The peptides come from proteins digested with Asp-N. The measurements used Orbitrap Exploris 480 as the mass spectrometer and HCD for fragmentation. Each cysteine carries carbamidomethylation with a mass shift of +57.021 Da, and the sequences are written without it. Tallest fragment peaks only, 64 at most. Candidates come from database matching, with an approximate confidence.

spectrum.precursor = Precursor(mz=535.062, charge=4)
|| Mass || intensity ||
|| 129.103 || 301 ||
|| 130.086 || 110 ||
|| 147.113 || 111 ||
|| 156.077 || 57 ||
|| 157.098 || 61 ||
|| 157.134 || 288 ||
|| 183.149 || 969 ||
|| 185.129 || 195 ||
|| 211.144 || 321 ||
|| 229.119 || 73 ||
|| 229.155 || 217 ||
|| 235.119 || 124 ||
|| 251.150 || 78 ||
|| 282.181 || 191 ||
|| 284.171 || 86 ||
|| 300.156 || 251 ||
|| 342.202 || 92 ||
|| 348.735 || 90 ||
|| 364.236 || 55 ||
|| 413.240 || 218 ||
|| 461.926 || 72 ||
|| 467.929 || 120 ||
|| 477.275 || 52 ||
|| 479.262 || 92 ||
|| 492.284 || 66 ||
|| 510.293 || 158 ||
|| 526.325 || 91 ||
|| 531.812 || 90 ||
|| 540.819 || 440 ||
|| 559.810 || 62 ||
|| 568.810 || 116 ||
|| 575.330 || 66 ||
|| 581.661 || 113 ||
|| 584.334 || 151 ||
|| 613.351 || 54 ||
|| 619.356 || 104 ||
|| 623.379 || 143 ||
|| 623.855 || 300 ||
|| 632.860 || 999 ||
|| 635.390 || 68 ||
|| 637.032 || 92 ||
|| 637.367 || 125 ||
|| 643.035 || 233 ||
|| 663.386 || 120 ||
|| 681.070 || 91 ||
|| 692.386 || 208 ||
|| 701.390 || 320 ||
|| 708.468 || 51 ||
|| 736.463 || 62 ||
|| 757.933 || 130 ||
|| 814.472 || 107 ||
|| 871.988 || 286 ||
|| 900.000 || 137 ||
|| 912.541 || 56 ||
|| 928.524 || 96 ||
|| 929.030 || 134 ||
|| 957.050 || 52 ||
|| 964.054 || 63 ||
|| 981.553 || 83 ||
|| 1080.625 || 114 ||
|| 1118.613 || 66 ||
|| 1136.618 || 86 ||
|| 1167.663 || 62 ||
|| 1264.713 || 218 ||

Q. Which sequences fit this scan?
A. PLAIDLLHPSPASEKRKHK - 99%

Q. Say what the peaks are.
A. 147.113 y1 +K | 284.171 y2 +H | 348.735 y5(2+) +KRK | 912.541 y7 +SE | 1080.625 y9 +PA | 540.819 y9(2+) | 1167.663 y10 +S | 584.334 y10(2+) | 1264.713 y11 +P | 632.860 y11(2+) | 701.390 y12(2+) +H | 467.929 y12(3+) | 757.933 y13(2+) +L | 814.472 y14(2+) +L | 871.988 y15(2+) +D | 581.661 y15(3+) | 928.524 y16(2+) +I | 619.356 y16(3+) | 964.054 y17(2+) +A | 643.035 y17(3+) | 211.144 b2 +PL | 282.181 b3 +A | 510.293 b5 +ID | 623.379 b6 +L | 736.463 b7 +L | 613.351 b12(2+) | 129.103 y1-H2O | 130.086 y1-NH3 | 531.812 y9-H2O(2+) | 575.330 y10-H2O(2+) | 623.855 y11-H2O(2+) | 692.386 y12-H2O(2+) | 183.149 a2 | 708.468 a7 | 157.134 int LA-CO | 185.129 int LA | 229.119 int ID | 235.119 int HP | 251.150 int LH | 300.156 int AID | 342.202 int IDL | 364.236 int LLH | 413.240 int LAID | 479.262 int DLLH | 929.030 y16(2+) M+1

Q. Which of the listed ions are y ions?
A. y1, y2, y5, y7, y9, y10, y11, y12, y13, y14, y15, y16 and y17.

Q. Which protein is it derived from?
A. 40S ribosomal protein S27 (LOC113499356, A0A7E5W4Q2), residues 2 to 20.